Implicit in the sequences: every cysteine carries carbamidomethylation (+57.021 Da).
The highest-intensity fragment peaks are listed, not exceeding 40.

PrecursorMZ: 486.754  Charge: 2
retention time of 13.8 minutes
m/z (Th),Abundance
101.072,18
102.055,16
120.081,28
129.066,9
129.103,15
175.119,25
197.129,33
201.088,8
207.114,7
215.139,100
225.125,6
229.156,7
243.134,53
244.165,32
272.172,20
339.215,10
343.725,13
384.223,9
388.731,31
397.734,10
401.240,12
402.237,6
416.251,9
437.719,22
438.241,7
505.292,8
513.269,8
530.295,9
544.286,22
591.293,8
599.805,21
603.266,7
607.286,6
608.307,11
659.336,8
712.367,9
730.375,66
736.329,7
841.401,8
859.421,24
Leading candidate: LEAEQGTPK, 0.99
Modifications: none | Theoretical neutral mass: 971.4924 Da | Matched intensity: 54% | Observed mass: 971.493 Da
Ion assignments:
101.072	Imm-Q
102.055	Imm-E
129.103	y(1)-H2O
201.088	int(EA)
215.139	a(2)
225.125	b(2)-H2O
243.134	b(2)
244.165	y(2)
384.223	y(4)-H2O
402.237	y(4)
513.269	y(5)-NH3
530.295	y(5)
659.336	y(6)
712.367	y(7)-H2O
730.375	y(7)
841.401	y(8)-H2O
859.421	y(8)

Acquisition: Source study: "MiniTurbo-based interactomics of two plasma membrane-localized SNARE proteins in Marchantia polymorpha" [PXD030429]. The sample was taken from Marchantia polymorpha. Streptavidin or Myc-Trap pulldown, on-bead trypsin digestion, stage-tip desalting; nanoLC C18 (EASY-nLC) coupled to Q Exactive (Plus), DDA Top10/Top15 HCD. The protease here was trypsin. The instrument was Q Exactive, and the fragmentation method was HCD.